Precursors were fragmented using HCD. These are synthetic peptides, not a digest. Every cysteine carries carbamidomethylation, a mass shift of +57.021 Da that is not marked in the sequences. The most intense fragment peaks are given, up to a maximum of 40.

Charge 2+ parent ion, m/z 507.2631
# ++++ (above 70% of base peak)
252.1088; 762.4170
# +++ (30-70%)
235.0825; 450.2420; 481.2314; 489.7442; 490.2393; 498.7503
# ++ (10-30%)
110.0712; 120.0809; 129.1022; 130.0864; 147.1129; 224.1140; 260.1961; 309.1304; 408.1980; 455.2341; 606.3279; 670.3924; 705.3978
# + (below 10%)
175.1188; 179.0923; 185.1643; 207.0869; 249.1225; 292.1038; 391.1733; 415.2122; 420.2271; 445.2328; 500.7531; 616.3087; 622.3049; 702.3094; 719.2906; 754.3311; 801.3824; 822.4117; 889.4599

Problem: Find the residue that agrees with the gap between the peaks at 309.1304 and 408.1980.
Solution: A difference of 99.0676 is observed; it matches valine (V), residue mass 99.0684.

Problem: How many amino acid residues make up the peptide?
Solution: Number of residues: 9.

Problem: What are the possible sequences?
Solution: NHGVVSCLK
Probability: 0.99
Alternative assignments: nothing close

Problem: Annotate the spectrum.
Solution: 110.0712 [immonium H]; 129.1022 [y(1)-H2O]; 130.0864 [y(1)-NH3]; 147.1129 [y(1)]; 224.1140 [a(2)]; 235.0825 [b(2)-NH3]; 252.1088 [b(2)]; 260.1961 [y(2)]; 292.1038 [b(3)-NH3]; 309.1304 [b(3)]; 391.1733 [b(4)-NH3]; 408.1980 [b(4)]; 420.2271 [y(3)]; 450.2420 [y(8)^2]; 490.2393 [b(5)-NH3]; 498.7503 [precursor-NH3^2]; 606.3279 [y(5)]; 705.3978 [y(6)]; 754.3311 [b(7)]; 762.4170 [y(7)]

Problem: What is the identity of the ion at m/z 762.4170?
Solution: The ion observed at m/z 762.4170 is y(7). It represents the last 7 residues (GVVSCLK), charge 1+.

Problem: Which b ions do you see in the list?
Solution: b2, b3, b4 and b7.

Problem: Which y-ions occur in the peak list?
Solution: y1, y2, y3, y5, y6, y7 and y8.